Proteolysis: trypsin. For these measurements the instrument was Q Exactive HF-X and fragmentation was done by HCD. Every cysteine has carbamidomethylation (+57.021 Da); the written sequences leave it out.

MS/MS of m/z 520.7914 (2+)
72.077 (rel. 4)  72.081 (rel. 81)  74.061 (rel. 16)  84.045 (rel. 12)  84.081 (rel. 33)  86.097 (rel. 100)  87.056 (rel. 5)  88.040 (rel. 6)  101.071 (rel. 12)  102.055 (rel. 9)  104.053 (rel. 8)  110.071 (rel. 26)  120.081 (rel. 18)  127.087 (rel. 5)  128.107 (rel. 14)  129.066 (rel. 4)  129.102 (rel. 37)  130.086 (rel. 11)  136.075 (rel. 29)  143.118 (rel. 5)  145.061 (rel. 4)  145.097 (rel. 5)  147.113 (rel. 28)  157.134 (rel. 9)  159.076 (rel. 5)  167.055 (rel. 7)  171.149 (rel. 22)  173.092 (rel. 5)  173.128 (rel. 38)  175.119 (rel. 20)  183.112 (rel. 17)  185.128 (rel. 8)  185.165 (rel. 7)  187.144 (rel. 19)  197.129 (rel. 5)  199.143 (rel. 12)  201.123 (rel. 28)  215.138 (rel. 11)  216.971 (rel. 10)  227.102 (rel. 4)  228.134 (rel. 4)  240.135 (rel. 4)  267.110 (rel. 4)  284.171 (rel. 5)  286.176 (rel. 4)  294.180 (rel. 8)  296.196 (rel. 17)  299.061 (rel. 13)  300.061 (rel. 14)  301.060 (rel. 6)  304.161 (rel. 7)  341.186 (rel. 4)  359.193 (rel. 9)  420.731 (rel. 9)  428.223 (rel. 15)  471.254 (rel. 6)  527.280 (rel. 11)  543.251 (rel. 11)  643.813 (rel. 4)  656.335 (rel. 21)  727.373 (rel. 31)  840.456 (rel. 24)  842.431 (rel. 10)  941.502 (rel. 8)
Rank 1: VTLALDSGHK (confidence 0.99)
Mods: none
Molecular formula: C45H77N13O15
Monoisotopic mass: 1039.5662 Da
Precursor mass error: +2.0 ppm
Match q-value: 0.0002
Observed mass: 1039.568 Da
Order not shown by the fragments: S7-G8
Peaks accounted for: y_1 +K at 147.11, y_2 +H at 284.17, y_4 +SG at 428.22, y_5 +D at 543.25, y_6 +L at 656.34, y_7 +A at 727.37, y_8 +L at 840.46, y_8²⁺ at 420.73, y_9 +T at 941.50, y_9²⁺ at 471.25, b_2 +VT at 201.12, y_1-H2O at 129.10, y_1-NH3 at 130.09, b_2-H2O at 183.11, b_3-H2O at 296.20, a_2 at 173.13, internal SG at 145.06, internal LA-CO at 157.13, internal LA at 185.13, internal TL-CO at 187.14, internal TL-H2O at 197.13, internal TL at 215.14, internal TLA at 286.18, immonium V at 72.08, immonium T at 74.06, immonium K-NH3 at 84.08, immonium L/I at 86.10, immonium D at 88.04, immonium H at 110.07